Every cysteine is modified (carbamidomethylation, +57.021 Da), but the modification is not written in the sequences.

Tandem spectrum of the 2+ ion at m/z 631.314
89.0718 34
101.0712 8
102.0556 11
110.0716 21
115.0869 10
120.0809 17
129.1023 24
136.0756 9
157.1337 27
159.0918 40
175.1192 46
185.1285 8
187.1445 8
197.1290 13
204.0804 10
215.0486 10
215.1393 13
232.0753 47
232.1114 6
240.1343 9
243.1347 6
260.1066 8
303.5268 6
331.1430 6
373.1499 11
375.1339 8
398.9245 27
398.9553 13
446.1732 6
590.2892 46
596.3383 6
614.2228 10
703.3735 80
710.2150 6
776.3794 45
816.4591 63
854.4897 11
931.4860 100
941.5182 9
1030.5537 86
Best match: ACVDLLANTER, 99%
Molecular formula: C51H88N16O19S; Theoretical neutral mass: 1260.6132 Da; Bond coverage: 6 of 10; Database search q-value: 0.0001; Source protein: Osteopetrosis associated transmembrane protein (G4LX15); Organism: Schistosoma mansoni; Residues whose order the peaks leave open: A1-C2, A7-E10
Peak annotations:
89.0718 34 ?
101.0712 8 ?
102.0556 11 imm E
110.0716 21 ?
115.0869 10 ?
120.0809 17 ?
129.1023 24 ?
136.0756 9 ?
157.1337 27 internal-LA-CO
159.0918 40 ?
175.1192 46 y1
185.1285 8 internal-LA
187.1445 8 ?
197.1290 13 ?
204.0804 10 a2
215.0486 10 ?
215.1393 13 ?
232.0753 47 b2
232.1114 6 internal-CV-CO
240.1343 9 ?
243.1347 6 ?
260.1066 8 internal-CV
303.5268 6 ?
331.1430 6 b3
373.1499 11 ?
375.1339 8 internal-CVD
398.9245 27 ?
398.9553 13 ?
446.1732 6 b4
590.2892 46 y5
596.3383 6 ?
614.2228 10 ?
703.3735 80 y6
710.2150 6 ?
776.3794 45 ?
816.4591 63 y7
854.4897 11 ?
931.4860 100 y8
941.5182 9 ?
1030.5537 86 y9

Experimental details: Species sampled: Schistosoma mansoni. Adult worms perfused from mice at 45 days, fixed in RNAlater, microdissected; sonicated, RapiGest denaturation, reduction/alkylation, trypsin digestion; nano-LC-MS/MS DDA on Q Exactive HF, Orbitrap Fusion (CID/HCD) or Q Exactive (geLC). Experimental condition: material: esophageal fragment; time: adult, 45 days after mouse infection. The peptides come from proteins digested with trypsin.